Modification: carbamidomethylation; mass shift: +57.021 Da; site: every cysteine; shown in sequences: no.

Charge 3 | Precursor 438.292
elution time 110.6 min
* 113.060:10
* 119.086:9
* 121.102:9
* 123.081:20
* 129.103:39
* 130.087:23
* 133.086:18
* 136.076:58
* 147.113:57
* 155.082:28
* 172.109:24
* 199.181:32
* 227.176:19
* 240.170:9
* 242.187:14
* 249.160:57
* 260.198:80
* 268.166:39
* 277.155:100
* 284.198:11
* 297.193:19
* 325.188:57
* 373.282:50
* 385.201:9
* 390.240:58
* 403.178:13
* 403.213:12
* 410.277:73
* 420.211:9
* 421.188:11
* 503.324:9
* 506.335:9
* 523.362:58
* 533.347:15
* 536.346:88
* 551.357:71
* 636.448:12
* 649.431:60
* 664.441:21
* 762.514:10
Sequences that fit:
#1 LPGLGIIIYLLK 0.99
Monoisotopic mass: 1311.8530 Da
Share of listed intensity explained: 82%
Backbone bonds with an ion: 7 of 11
Protein: Nuclear pore complex protein Nup205 (NUP205, Q92621)
Position in protein: 1809-1820
Organism: Homo sapiens
Precursor neutral mass: 1311.854 Da
Residues whose order the peaks leave open: L1-G3, L4-I6
Identified fragments:
| m/z | ion |
|---|---|
| 277.155 | int. IY |
| 536.346 | y4 |
| 260.198 | y2 |
| 551.357 | b6 |
| 649.431 | y5 |
| 523.362 | a6 |
| 136.076 | imm. Y |
| 390.240 | int. IIY |
| 249.160 | int. IY-CO |
| 147.113 | y1 |
| 325.188 | int. PGLG |
| 373.282 | y3 |
| 129.103 | y1-H2O |
| 268.166 | b3 |
| 199.181 | int. II-CO |
| 155.082 | int. PG |
| 130.087 | y1-NH3 |
| 664.441 | b7 |
| 227.176 | int. II |
| 533.347 | b6-H2O |
| 242.187 | y2-H2O |
| 636.448 | a7 |
| 284.198 | int. LGI |
| 762.514 | y6 |
| 240.170 | a3 |
| 503.324 | int. IIIY |

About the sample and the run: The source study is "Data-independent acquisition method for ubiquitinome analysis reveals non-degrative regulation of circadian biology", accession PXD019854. This one is from Homo sapiens. The study develops a data-independent acquisition workflow for antibody-enriched diGly (ubiquitin remnant) peptides and applies it to TNF signaling and the circadian ubiquitinome in human cell lines. Proteins were digested with trypsin. Data were collected with HCD fragmentation on Q Exactive.